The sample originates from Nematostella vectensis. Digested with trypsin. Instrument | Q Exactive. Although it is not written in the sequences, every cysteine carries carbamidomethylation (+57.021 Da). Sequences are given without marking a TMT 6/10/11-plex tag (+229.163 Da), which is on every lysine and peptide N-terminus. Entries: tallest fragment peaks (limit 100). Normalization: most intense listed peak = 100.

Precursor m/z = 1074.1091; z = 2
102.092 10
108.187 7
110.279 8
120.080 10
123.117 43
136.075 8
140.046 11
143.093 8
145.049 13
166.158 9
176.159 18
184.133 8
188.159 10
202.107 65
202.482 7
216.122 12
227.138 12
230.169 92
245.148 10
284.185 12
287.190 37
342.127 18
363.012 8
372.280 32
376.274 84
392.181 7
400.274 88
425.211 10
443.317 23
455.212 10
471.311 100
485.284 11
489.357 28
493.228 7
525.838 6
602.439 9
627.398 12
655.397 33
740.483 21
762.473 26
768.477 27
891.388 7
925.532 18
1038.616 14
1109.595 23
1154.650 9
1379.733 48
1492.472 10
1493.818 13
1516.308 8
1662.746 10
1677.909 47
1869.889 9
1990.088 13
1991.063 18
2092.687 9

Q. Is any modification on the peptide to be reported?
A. No reportable modification.

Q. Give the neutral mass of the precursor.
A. 2146.204 Da [(m/z − 1.00728) × 2].

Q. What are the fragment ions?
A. 376.274: y1, 489.357: y2, 602.439: y3, 762.473: y4, 925.532: y5, 1038.616: y6, 1379.733: y9, 287.190: b1, 400.274: b2, 471.311: b3, 655.397: b5, 768.477: b6, 1109.595: b9, 372.280: a2, 443.317: a3, 627.398: a5, 740.483: a6, 342.127: PED internal, 392.181: DLY internal, 455.212: LPED internal, 136.075: imm. Y, 230.169: whole tag

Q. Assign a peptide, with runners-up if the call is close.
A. GLAPSLPEDLYCLIK
Estimated confidence: confident, 99%